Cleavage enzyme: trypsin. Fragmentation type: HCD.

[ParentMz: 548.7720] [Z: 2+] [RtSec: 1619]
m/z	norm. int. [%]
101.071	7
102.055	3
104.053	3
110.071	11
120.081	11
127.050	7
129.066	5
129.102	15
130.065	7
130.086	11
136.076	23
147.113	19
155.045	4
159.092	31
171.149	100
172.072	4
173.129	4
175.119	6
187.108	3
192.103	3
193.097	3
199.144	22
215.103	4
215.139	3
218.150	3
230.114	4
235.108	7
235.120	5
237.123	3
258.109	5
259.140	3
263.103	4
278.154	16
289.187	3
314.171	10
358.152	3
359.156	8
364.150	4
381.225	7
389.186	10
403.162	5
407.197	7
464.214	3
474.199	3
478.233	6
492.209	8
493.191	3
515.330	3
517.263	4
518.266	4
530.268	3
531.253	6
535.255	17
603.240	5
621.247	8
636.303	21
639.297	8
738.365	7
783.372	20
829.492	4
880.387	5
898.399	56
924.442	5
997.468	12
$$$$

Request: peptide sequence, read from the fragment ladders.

A neutral mass of 1095.529 Da follows from the precursor at m/z 548.7720 with charge 2+.

In the y series, reading runs from the C-terminus and begins at water plus a proton (19.018):
y1 147.113: +128.095 = K
y2 278.154: +131.041 = M
y3 407.197: +129.043 = E
y4 478.233: +71.036 = A
y5 535.255: +57.022 = G
y6 636.303: +101.048 = T
y7 783.372: +147.069 = F
y8 898.399: +115.027 = D
y9 997.468: +99.069 = V
The last y ion falls 99.07 short of MH+, which corresponds to V

Starting from a proton (1.007), the b series reads from the N-terminus:
b2 199.144: +198.137 = a mass that would fit V + V
b3 314.171: +115.027 = D

The peptide assignment is VVDFTGAEMK, for which the calculated mass is 1095.527 Da.

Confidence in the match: secure, 99%
Annotation:
mz,ion
101.071,int GA-28
102.055,imm. E
104.053,imm. M
120.081,imm. F
129.066,int GA
129.102,y1-18
130.086,y1-17
147.113,y1
171.149,a2
187.108,int VD-28
199.144,b2
215.103,int VD
230.114,int TGA
235.108,int DF-28
258.109,int GAE
263.103,int DF
278.154,y2
314.171,b3
359.156,int TGAE
364.150,int DFT
389.186,y3-18
407.197,y3
478.233,y4
535.255,y5
636.303,y6
783.372,y7
880.387,y8-18
898.399,y8
997.468,y9